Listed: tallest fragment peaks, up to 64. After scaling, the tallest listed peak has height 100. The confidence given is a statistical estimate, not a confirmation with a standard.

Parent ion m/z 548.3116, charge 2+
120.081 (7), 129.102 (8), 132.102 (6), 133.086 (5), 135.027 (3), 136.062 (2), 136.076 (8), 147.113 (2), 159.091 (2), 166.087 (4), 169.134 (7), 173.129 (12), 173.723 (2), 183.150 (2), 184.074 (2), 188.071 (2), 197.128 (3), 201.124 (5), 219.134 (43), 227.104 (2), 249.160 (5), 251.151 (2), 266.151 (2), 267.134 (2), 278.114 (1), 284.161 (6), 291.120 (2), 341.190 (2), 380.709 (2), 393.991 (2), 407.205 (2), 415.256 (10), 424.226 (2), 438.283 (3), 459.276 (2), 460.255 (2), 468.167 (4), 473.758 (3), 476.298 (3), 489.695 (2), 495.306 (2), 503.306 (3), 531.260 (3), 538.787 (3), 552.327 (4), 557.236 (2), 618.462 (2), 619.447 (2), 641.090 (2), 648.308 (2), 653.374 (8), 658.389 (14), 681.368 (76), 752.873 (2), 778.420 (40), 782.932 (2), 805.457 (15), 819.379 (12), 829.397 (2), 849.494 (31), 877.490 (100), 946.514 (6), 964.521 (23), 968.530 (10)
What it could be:
1. RPLAGGEPVSL (99%)
Chemical formula: C48H82N14O15 | Theoretical neutral mass: 1094.6084 Da | Protein: Glutathione peroxidase 1 (GPX1, P07203) | Protein's organism: Homo sapiens | Measured neutral mass: 1094.609 Da
Peaks accounted for:
- y1, 132.102
- y2, 219.134
- y4, 415.256
- b4, 438.283
- b5, 495.306
- b6, 552.327
- b7, 681.368
- b7²⁺, 341.190
- b8, 778.420
- b9, 877.490
- b10, 964.521
- y2-H2O, 201.124
- b8-H2O²⁺, 380.709
- b10-H2O, 946.514
- b10-H2O²⁺, 473.758
- a7, 653.374
- a9, 849.494
- int(PV-CO), 169.134
- int(PV), 197.128
- int(EP), 227.104
- int(PVS-H2O), 266.151
- int(PVS), 284.161

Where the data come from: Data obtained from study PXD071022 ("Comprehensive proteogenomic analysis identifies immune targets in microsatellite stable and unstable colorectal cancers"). The biological material was derived from Homo sapiens. The experiment did not involve protease digestion of the sample. What were the spectra measured on? Orbitrap Ascend.